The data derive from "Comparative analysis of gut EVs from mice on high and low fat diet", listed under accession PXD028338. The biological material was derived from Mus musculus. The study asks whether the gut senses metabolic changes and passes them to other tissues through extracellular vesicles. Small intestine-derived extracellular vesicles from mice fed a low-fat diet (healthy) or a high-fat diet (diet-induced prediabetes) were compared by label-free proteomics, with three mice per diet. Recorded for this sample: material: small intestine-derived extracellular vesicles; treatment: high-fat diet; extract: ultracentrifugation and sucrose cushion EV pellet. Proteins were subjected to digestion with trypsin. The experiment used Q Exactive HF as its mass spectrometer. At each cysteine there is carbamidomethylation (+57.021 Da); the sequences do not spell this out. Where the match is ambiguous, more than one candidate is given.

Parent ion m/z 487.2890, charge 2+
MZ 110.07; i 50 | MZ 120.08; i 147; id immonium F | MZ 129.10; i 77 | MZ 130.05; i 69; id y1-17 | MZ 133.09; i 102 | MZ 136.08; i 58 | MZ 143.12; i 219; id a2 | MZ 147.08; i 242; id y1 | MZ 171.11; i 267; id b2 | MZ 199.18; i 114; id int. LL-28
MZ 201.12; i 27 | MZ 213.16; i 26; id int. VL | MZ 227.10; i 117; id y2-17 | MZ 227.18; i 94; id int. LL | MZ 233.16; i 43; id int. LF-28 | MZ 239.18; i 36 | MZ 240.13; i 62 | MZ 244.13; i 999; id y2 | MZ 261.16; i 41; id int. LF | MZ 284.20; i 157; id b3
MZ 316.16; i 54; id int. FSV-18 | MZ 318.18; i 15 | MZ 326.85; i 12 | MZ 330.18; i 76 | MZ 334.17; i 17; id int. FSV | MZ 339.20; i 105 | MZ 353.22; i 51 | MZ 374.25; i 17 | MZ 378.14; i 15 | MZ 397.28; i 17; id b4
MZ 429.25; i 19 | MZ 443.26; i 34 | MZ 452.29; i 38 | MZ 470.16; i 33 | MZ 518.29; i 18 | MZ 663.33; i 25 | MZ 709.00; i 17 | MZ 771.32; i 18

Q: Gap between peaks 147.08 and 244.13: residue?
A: A gap of 97.05 fits proline (P), residue mass 97.05.

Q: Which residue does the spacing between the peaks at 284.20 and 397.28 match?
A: For a gap of 113.08, the match is leucine or isoleucine (L/I), with residue mass 113.08.

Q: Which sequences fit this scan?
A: AVLLFSVPQ
Reliability: 0.98

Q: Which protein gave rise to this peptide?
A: Cytosolic endo-beta-N-acetylglucosaminidase (Engase, Q8BX80), residues 726 to 734.

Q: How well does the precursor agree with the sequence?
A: The m/z should be 487.2895 in theory, so the error is -1.0 ppm.

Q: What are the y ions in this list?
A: y1 and y2.

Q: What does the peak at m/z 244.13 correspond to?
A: The identity of the m/z 244.13 peak is y2: the last 2 residues (PQ), charge 1+.